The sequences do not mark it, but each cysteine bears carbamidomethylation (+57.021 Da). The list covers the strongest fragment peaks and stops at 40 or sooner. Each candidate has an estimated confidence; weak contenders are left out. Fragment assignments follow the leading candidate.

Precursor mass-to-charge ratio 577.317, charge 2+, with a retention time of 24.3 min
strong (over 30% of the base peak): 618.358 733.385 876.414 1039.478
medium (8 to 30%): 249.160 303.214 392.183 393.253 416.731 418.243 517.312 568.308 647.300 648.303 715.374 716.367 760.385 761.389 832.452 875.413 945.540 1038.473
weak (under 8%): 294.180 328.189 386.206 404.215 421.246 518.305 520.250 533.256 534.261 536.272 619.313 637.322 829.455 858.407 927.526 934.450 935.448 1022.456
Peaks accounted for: 303.214 [y(2) +KR], 418.243 [y(3) +D], 517.312 [y(4) +V], 618.358 [y(5) +T], 733.385 [y(6) +D], 832.452 [y(7) +V], 416.731 [y(7)++], 945.540 [y(8) +L], 421.246 [b(4)], 536.272 [b(5) +D], 637.322 [b(6) +T], 715.374 [y(6)-H2O], 716.367 [y(6)-NH3], 927.526 [y(8)-H2O], 619.313 [b(6)-H2O], 294.180 [a(3)], 393.253 [a(4)], 568.308 [precursor-H2O++], 328.189 [int LVD]
Sequences that fit:
#1 [Glu->pyro-Glu]-EPLVDTVDKR, probability 70%
Neutral mass: 1152.619 Da

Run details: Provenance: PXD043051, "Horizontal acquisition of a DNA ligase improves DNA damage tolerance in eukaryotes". Organism: Adineta vaga. Experimental condition: material: whole animal soluble protein extract. Cleaved with trypsin. Source instrument: timsTOF Pro.